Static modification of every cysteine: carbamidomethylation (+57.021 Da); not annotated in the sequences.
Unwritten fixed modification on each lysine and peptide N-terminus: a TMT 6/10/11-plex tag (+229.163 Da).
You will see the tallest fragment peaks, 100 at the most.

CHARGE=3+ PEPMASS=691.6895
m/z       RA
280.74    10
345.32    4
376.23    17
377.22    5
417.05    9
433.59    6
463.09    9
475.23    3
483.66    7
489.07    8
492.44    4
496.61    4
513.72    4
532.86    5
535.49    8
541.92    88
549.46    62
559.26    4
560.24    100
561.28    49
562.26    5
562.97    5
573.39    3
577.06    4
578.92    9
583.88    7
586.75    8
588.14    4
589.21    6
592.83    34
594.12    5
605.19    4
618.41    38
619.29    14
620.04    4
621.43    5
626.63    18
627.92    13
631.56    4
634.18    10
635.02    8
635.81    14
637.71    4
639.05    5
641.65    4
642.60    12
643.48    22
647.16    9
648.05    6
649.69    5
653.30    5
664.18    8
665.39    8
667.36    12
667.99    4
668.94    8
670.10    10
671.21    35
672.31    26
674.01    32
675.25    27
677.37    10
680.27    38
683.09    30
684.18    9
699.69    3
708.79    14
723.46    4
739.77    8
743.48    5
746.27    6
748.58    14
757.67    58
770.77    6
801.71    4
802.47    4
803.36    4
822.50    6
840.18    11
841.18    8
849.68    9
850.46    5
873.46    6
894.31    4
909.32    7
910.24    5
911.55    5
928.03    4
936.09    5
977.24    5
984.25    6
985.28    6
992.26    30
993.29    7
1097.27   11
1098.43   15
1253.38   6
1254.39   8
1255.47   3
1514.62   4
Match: S(ph)NDTLSGISSIEPSK [45%] or SNDT(ph)LSGISSIEPSK [25%] or SNDTLS(ph)GISSIEPSK [25%]
Same sequence; the site is what is uncertain.
Precursor neutral mass: 2072.047 Da
Matched peaks, assuming the first:
560.24: y3
549.46: b8++
757.67: b12++
561.28: y3 iso1
592.83: b9++
674.01: y11++
376.23: y1
748.58: b12-H2O++
708.79: b12-H3PO4++
1097.27: b8
840.18: b5
280.74: y3++
463.09: y2
849.68: b14++
489.07: y7++
909.32: b6-H2O
984.25: b7
377.22: y1 iso1

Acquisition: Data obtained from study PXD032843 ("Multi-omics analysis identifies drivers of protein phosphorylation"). The sample was prepared from Mus musculus. Recorded for this sample: strain: Collaborative Cross strains (mixed in multiplex); material: liver; treatment: fasted 6 hours; extract: Fe-NTA phosphopeptide enrichment; multiplexed samples: male and female mice of 58 Collaborative Cross strains plus pooled reference. enzyme=trypsin. Fragmentation = CID. MS2 resolution: low (0.5 m/z tolerance).